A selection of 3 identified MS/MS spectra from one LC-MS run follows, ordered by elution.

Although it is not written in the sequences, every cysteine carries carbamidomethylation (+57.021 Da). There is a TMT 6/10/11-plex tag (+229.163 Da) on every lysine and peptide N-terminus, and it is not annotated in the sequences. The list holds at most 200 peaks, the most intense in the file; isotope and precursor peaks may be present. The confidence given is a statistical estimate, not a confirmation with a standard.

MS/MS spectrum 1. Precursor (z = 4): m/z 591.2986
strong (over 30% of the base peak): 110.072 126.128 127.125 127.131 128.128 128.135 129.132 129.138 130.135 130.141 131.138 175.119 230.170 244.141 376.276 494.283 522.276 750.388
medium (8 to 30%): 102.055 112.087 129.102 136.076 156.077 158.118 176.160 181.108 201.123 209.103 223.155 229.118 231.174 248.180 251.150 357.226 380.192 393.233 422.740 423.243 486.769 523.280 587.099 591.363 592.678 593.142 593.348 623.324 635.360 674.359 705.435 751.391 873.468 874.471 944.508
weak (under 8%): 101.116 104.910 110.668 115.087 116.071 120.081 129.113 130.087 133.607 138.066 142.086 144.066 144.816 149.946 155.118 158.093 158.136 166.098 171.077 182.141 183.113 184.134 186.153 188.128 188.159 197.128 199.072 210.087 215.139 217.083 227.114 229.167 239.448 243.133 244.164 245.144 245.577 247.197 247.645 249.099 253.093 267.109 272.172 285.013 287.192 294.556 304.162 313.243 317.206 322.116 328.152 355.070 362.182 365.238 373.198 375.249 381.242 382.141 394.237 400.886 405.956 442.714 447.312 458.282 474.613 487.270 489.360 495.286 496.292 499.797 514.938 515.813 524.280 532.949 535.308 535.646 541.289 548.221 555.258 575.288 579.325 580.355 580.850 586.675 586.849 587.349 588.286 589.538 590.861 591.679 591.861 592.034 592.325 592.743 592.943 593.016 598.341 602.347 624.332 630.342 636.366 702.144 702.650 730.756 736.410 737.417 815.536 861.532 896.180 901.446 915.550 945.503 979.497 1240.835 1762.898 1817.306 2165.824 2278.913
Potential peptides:
1) YEIDLDTSDHAHLEHIS(-18.01)R [0.90]
Mods: dehydration on S17; Theoretical neutral mass: 2361.1552 Da; Species: Mus musculus
Annotation: 102.055 E immonium, 110.072 H immonium, 112.087 R-NH3 immonium, 126.128 reporter, 127.125 reporter, 127.131 reporter, 128.128 reporter, 128.135 reporter, 129.113 R immonium, 129.132 reporter, 129.138 reporter, 130.135 reporter, 130.141 reporter, 131.138 reporter, 136.076 Y immonium, 155.118 int. IS(-18.01)-CO, 158.093 y1-NH3, 175.119 y1, 181.108 int. HA-CO, 183.113 int. IS(-18.01), 199.072 int. DT-H2O, 201.123 int. ID-CO, 209.103 int. HA, 215.139 int. EI-CO, 217.083 int. DT, 223.155 int. HL-CO, 227.114 y2-NH3, 229.118 int. ID, 230.170 tag ion, 231.174 tag ion isotope, 243.133 int. EI, 244.141 y2, 245.144 y2 isotope, 247.645 y4++, 249.099 int. EH-H2O, 251.150 int. HL, 253.093 int. DH, 267.109 int. EH, 357.226 y3, 362.182 int. HLE-H2O, 365.238 a1, 380.192 int. HLE, 393.233 b1, 394.237 b1 isotope, 494.283 y4, 495.286 y4 isotope, 522.276 b2, 523.280 b2 isotope, 524.280 b2 2nd isotope, 541.289 y9++, 623.324 y5, 624.332 y5 isotope, 635.360 b3, 636.366 b3 isotope, 736.410 y6, 737.417 y6 isotope, 750.388 b4, 751.391 b4 isotope, 873.468 y7, 874.471 y7 isotope, 944.508 y8, 945.503 y8 isotope

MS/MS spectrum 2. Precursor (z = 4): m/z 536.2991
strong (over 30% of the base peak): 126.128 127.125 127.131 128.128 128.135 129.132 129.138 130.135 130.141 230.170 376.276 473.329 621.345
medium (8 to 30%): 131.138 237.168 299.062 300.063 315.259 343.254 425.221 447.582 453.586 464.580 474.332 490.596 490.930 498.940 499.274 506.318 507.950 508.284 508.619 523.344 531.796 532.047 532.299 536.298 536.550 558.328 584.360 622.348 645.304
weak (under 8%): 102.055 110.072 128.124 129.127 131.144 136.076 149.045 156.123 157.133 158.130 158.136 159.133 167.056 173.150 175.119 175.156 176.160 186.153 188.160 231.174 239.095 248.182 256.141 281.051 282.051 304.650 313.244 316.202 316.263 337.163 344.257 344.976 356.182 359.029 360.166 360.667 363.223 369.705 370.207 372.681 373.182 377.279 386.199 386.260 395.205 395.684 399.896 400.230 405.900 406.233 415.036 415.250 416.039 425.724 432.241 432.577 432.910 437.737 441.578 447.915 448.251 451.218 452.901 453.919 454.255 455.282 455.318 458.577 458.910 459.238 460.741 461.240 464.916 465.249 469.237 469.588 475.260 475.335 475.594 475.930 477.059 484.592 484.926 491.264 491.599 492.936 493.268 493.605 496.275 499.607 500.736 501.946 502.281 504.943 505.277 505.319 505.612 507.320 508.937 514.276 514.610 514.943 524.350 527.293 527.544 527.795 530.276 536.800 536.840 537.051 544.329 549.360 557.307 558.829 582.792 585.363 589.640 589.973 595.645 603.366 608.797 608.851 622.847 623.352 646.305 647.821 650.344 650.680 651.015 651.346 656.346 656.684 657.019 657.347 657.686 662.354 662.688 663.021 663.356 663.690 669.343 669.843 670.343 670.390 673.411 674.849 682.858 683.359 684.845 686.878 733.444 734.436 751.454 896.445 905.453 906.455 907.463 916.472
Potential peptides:
1) IYDLNKPEAEPK + a calcium ion in place of two protons (+37.947 Da) (site open) [0.90]
Species: Mus musculus
Annotation: 102.055 E immonium, 126.128 reporter, 127.125 reporter, 127.131 reporter, 128.124 reporter, 128.128 reporter, 128.135 reporter, 129.127 reporter, 129.132 reporter, 129.138 reporter, 130.135 reporter, 130.141 reporter, 131.138 reporter, 131.144 reporter, 136.076 Y immonium, 230.170 tag ion, 231.174 tag ion isotope, 237.168 y2++, 315.259 a1, 316.263 a1 isotope, 343.254 b1, 344.257 b1 isotope, 356.182 y4++, 376.276 y1, 377.279 y1 isotope, 432.241 y7+++, 432.577 y7+++ isotope, 432.910 y7+++ 2nd isotope, 455.318 y2-H2O, 473.329 y2, 474.332 y2 isotope, 475.335 y2 2nd isotope, 506.318 b2, 507.320 b2 isotope, 507.950 y9+++, 508.284 y9+++ isotope, 508.619 y9+++ 2nd isotope, 531.796 precursor-H2O++++, 532.047 precursor-NH3++++, 532.299 precursor-NH3++++ isotope, 536.298 precursor++++, 536.550 precursor++++ isotope, 536.800 precursor++++ 2nd isotope, 537.051 precursor++++ 3rd isotope, 584.360 int. KPE, 585.363 int. KPE isotope, 603.366 b6++, 621.345 b3, 622.348 b3 isotope, 623.352 b3 2nd isotope, 734.436 b4

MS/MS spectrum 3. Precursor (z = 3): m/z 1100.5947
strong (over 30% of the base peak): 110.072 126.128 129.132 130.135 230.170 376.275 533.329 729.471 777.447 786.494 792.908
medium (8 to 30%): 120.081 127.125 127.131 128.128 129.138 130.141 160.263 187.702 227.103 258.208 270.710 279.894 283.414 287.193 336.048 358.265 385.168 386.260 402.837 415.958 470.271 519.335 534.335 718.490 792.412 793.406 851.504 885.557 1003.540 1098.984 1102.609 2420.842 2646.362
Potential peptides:
1) GVFPFPEVSQHELSEINQFVGPLE(+14.02)K [0.90]
Mods: methylation on E24; Theoretical neutral mass: 3298.7644 Da; Species: Mus musculus
Annotation: 110.072 H immonium, 120.081 F immonium, 126.128 reporter, 127.125 reporter, 127.131 reporter, 128.128 reporter, 129.132 reporter, 129.138 reporter, 130.135 reporter, 130.141 reporter, 227.103 int. PE, 230.170 tag ion, 287.193 b1, 358.265 a2, 376.275 y1, 386.260 b2, 519.335 y2, 533.329 b3, 534.335 b3 isotope, 729.471 y4, 777.447 b5, 786.494 y5, 792.412 b12++, 885.557 y6, 1003.540 b7, 1102.609 b8

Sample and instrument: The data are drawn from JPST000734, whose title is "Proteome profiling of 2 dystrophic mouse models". Sample source (organism): Mus musculus. Protease: trypsin. Fragmentation: HCD; instrument: Q Exactive.